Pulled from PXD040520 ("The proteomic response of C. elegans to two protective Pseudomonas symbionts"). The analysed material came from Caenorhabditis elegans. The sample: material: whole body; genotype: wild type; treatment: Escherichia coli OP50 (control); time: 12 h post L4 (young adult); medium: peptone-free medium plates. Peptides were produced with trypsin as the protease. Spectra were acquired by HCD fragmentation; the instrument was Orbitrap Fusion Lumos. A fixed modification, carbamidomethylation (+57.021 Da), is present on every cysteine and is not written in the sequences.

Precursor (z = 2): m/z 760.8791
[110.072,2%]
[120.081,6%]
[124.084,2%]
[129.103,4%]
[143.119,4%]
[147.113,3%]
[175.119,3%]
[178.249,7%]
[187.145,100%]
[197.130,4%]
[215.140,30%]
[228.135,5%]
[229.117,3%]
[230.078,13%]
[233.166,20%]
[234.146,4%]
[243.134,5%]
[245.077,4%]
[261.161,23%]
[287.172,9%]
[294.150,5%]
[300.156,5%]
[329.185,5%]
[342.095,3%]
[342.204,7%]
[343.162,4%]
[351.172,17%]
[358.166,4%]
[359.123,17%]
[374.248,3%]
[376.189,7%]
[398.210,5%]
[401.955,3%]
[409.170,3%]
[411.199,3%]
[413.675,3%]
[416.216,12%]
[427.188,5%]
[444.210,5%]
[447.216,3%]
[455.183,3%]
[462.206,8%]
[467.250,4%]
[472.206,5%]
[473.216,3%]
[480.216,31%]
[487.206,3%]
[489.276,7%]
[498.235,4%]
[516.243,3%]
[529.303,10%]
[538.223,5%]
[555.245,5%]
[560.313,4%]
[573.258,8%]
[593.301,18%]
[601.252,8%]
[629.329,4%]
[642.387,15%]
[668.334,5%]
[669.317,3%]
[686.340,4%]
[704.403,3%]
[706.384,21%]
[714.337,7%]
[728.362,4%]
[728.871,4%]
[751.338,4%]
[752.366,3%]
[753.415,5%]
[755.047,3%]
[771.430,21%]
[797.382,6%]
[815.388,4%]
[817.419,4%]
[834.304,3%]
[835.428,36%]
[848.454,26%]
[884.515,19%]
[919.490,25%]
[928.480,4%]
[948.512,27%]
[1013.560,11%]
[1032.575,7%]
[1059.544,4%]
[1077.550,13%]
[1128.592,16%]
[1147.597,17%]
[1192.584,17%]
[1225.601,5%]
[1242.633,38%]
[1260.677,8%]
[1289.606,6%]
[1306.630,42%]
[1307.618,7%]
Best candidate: TLNDELELIEGM[Oxidation]K (near certain)
Modified residues: oxidation on M12
Chemical formula: C64H109N15O25S
Calculated mass: 1519.7440 Da
Error: -0.2 ppm
Explained intensity: 69%
Species: Caenorhabditis elegans
Neutral mass: 1519.744 Da
Residues whose order the peaks leave open: T1-L2
Peak identities:
* 129.103 = y1-H2O
* 147.113 = y1
* 187.145 = a2
* 197.130 = b2-H2O
* 215.140 = b2
* 228.135 = int. LN
* 230.078 = int. ND
* 243.134 = int. EL
* 245.077 = int. DE
* 287.172 = y3-CH4SO
* 294.150 = y2
* 300.156 = int. IEG
* 329.185 = b3
* 343.162 = int. LND
* 351.172 = y3
* 358.166 = int. DEL
* 359.123 = int. NDE
* 416.216 = a4
* 427.188 = b4-NH3
* 444.210 = b4
* 462.206 = y4-H2O
* 472.206 = int. LNDE
* 480.216 = y4
* 487.206 = int. DELE
* 529.303 = y5-CH4SO
* 555.245 = b5-H2O
* 573.258 = b5
* 593.301 = y5
* 642.387 = y6-CH4SO
* 668.334 = b6-H2O
* 669.317 = b6-NH3
* 686.340 = b6
* 706.384 = y6
* 752.366 = p-NH3 2+
* 771.430 = y7-CH4SO
* 797.382 = b7-H2O
* 815.388 = b7
* 817.419 = y7-H2O
* 835.428 = y7
* 884.515 = y8-CH4SO
* 948.512 = y8
* 1013.560 = y9-CH4SO
* 1059.544 = y9-H2O
* 1077.550 = y9
* 1128.592 = y10-CH4SO
* 1192.584 = y10
* 1242.633 = y11-CH4SO
* 1289.606 = y11-NH3
* 1306.630 = y11